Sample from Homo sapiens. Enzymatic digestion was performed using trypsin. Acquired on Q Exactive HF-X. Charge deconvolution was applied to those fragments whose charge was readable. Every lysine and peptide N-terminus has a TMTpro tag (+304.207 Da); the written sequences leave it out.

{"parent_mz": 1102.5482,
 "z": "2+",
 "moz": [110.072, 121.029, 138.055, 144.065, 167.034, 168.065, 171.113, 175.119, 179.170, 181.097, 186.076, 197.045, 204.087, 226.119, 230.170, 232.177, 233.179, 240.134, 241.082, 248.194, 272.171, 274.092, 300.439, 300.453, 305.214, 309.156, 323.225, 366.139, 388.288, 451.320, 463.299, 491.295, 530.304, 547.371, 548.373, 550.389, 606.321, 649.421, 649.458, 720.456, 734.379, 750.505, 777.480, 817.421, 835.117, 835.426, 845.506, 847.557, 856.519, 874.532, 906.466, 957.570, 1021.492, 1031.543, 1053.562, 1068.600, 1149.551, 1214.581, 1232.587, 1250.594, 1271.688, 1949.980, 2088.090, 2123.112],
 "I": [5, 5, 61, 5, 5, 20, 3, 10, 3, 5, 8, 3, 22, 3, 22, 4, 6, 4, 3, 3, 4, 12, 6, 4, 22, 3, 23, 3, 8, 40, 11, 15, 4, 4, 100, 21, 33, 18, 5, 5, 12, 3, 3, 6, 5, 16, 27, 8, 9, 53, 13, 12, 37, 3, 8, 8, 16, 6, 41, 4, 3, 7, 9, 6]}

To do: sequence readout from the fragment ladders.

The precursor's neutral mass is 2203.082 Da, given m/z 1102.5482 and charge 2+.

y ions in order from the C-terminus, measured from water plus a proton (19.018):
y1 451.320: +432.302 = K(+304.21)
y2 548.373: +97.053 = P
y3 649.421: +101.048 = T
y4 720.456: +71.035 = A
y5 777.480: +57.024 = G
y6 874.532: +97.052 = P
Last y ion to whole peptide (MH+): 1329.56 = residues not identified by this step

b series, N-terminal residue first, counted from a proton (1.007):
b1 491.295: +490.288 = W with the terminal +304.21
b2 606.321: +115.026 = D
b3 734.379: +128.058 = Q
b4 835.426: +101.047 = T
b5 906.466: +71.040 = A
b6 1021.492: +115.026 = D
b7 1149.551: +128.059 = Q

Between the cleavages of b 1149.551 and y 874.532, by the precursor mass: 181.01 = T(+79.97)

So the match is WDQTADQT(ph)PGATPK, and its mass works out to 2203.081 Da.

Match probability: 99%
Identified fragments: 451.320 (y1+) | 548.373 (y2+) | 649.421 (y3+) | 720.456 (y4+) | 777.480 (y5+) | 874.532 (y6+) | 491.295 (b1+) | 606.321 (b2+) | 734.379 (b3+) | 835.426 (b4+) | 906.466 (b5+) | 1021.492 (b6+) | 1149.551 (b7+) | 856.519 (y6-H2O+) | 957.570 (y7-H3PO4+) | 1271.688 (y10-H3PO4+) | 817.421 (b4-H2O+) | 1232.587 (b8-H3PO4+) | 463.299 (a1+) | 1053.562 (p-H3PO4++) | 226.119 (int PGA) | 305.214 (whole tag)